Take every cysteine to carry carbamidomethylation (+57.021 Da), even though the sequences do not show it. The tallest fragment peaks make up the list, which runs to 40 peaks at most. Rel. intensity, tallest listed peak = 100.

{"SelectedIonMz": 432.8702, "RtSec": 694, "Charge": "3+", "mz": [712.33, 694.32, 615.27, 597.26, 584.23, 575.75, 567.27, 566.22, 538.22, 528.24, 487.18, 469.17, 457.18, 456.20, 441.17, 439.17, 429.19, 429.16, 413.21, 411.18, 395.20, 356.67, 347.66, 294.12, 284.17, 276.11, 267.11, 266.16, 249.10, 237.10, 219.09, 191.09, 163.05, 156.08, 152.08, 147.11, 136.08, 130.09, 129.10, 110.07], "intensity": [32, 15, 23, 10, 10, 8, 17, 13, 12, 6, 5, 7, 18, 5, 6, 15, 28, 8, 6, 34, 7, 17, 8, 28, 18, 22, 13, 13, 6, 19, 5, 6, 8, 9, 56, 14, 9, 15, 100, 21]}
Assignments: {"H immonium": 110.07, "y1-H2O": 129.10, "y1-NH3": 130.09, "Y immonium": 136.08, "y1": 147.11, "a1": 152.08, "b2-H2O": 219.09, "b2": 237.10, "int. EH-H2O": 249.10, "y2-H2O": 266.16, "int. EH": 267.11, "b3-H2O": 276.11, "y2": 284.17, "b3": 294.12, "y6-H2O^2": 347.66, "y6^2": 356.67, "y3-H2O": 395.20, "y3": 413.21, "int. PSDE": 429.16, "a4": 429.19, "b4-H2O": 439.17, "b4": 457.18, "int. SDEH": 469.17, "y4": 528.24, "int. PSDEH": 566.22, "b5-H2O": 567.27, "b10^2": 575.75, "y5-H2O": 597.26, "y5": 615.27, "y6-H2O": 694.32, "y6": 712.33}
Possible peptides:
#1 [+42.0106]-HGGYKPSDEHK: 99%
PTMs: acetylation on the N-terminus
Elemental formula: C56H81N17O19
Calculated monoisotopic mass: 1295.5895 Da
Precursor error: -0.5 ppm
Share of listed intensity explained: 86%
Backbone bonds with an ion: 9 of 10
Protein: Creatine kinase B-type (CKB, P12277)
Species: Homo sapiens
Neutral mass: 1295.589 Da
Residues the ladder does not order: H1-G2

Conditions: The material is from Homo sapiens. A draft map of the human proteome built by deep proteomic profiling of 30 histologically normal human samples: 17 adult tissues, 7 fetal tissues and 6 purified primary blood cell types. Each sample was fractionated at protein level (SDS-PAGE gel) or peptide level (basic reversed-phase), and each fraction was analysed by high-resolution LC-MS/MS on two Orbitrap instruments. Experimental condition: clinical group: histologically normal; time: adult; material: rectum; extract: SDS-PAGE gel protein fractionation; method: gel fractionation, LTQ Orbitrap Elite; fraction: 18. The digesting enzyme was trypsin. Frag. method: HCD.